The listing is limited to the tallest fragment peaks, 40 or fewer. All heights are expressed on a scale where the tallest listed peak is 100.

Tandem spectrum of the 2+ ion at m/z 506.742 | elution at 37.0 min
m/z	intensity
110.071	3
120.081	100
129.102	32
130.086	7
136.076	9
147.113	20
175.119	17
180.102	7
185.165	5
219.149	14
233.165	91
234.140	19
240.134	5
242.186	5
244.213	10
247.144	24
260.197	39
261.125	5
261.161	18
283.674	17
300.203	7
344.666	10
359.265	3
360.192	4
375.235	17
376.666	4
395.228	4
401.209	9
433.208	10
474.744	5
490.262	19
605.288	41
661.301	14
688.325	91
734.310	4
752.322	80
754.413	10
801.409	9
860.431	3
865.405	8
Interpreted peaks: 120.08 is imm F, 175.12 is y1, 233.17 is a2, 261.13 is internal IM[Oxidation], 261.16 is b2, 344.67 is y6-CH4SO 2+, 375.24 is y3, 376.67 is y6 2+, 401.21 is y7-CH4SO 2+, 433.21 is y7 2+, 474.74 is prec-CH4SO 2+, 490.26 is y4, 605.29 is y5, 688.33 is y6-CH4SO, 734.31 is y6-H2O, 752.32 is y6, 801.41 is y7-CH4SO, 865.41 is y7
What it could be:
#1 FIM[Oxidation]DDTVR | 0.99
Molecular formula: C43H69N11O15S
Bonds covered: 6 of 7
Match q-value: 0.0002
Measured neutral mass: 1011.469 Da
Residues whose order the peaks leave open: T6-V7

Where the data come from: The biological source of the sample is Entamoeba histolytica HM-1:IMSS. Sample conditions: strain: HM-1:IMSS; material: trophozoites; genotype: empty vector (pEhEx-HA mock); treatment: DSP crosslinking; medium: BIS medium; extract: anti-HA co-immunoprecipitation eluate. Protease used: trypsin. Instrument for these spectra: Orbitrap Fusion Lumos.